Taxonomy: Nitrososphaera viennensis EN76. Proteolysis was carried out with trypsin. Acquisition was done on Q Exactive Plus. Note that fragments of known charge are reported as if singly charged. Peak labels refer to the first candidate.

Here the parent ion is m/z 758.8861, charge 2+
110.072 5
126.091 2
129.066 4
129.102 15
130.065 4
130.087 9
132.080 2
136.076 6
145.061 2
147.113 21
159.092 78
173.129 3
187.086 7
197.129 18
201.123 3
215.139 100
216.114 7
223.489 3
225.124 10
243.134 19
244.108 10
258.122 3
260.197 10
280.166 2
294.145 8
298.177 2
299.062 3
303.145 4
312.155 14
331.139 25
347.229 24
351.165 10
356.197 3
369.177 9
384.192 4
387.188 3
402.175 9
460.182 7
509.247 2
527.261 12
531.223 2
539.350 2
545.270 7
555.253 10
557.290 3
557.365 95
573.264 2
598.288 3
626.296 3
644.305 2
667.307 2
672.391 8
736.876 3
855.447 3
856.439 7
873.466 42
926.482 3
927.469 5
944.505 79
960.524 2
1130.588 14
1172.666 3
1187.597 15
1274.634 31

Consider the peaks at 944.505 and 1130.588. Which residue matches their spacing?
Between the peaks lies a gap of 186.083, matching tryptophan (W), for which the residue mass is 186.079.

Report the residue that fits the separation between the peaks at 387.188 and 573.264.
Peak-to-peak difference 186.076; matches tryptophan (W), residue mass 186.079.

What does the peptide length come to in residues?
A total of 14 residues.

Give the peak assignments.
215.139 is a2, 557.365 is y5, 944.505 is y9, 159.092 is immonium W, 873.466 is y8, 1274.634 is y12, 331.139 is int SGW, 347.229 is y3, 147.113 is y1, 243.134 is b2, 1187.597 is y11, 129.102 is y1-H2O, 312.155 is b3-H2O, 1130.588 is y10, 555.253 is b5-H2O, 260.197 is y2, 225.124 is b2-H2O, 244.108 is int GW, 369.177 is b4-H2O, 130.087 is y1-NH3, 402.175 is int SGWA, 672.391 is y6, 856.439 is y8-NH3, 545.270 is a5, 216.114 is int GW-CO, 927.469 is y9-NH3, 626.296 is b6-H2O, 258.122 is int WA, 387.188 is b4, 173.129 is int IS-CO, 201.123 is int IS, 539.350 is y5-H2O, 298.177 is int PLS, 644.305 is b6, 573.264 is b5, 145.061 is int SG, 280.166 is int PLS-H2O

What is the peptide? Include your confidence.
EISGWANSDPLSIK (very strong, 99%)

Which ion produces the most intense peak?
m/z 215.139 corresponds to a2, i.e. the first 2 residues (EI), charge 1+, minus CO.

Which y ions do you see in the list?
y1, y2, y3, y5, y6, y8, y9, y10, y11 and y12.